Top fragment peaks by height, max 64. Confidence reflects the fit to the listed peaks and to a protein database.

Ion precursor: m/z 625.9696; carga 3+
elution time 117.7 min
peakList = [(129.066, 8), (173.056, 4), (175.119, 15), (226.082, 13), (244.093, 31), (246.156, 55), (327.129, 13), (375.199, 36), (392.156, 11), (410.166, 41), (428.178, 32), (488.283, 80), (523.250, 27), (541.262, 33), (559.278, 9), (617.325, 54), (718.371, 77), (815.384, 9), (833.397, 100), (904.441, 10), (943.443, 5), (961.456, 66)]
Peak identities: 129.066 = internal-GA; 173.056 = internal-DG; 175.119 = y1; 226.082 = b2-H2O; 244.093 = b2; 246.156 = y2; 327.129 = b3-H2O; 375.199 = y3; 428.178 = b4-H2O; 488.283 = y4; 541.262 = b5-H2O; 559.278 = b5; 617.325 = y5; 718.371 = y6; 815.384 = y7-H2O; 833.397 = y7; 904.441 = y8; 943.443 = y9-H2O; 961.456 = y9
Hits:
- ENTTIIDGAGADTEIEAR 0.99
Theoretical neutral mass: 1874.8858 Da
Explained intensity: 89%
Bonds covered: 11 of 17
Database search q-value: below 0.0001
Source protein: Chaperonin GroEL (groEL, Q88N55)
Protein positions: 328-345
Species: Pseudomonas putida
Neutral mass: 1874.887 Da
Order not shown by the fragments: E1-N2, T3-I5, I6-A9

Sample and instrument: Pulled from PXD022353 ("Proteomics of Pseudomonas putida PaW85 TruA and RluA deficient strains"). This sample is of Pseudomonas putida KT2440 origin. Conditions of this sample: strain: PaW85 (KT2440 isogenic); material: whole cells; genotype: wild type; medium: M9 glucose + casamino acids; time: mid-log phase. Digestion enzyme: trypsin. The mass spectrometer was LTQ Orbitrap XL.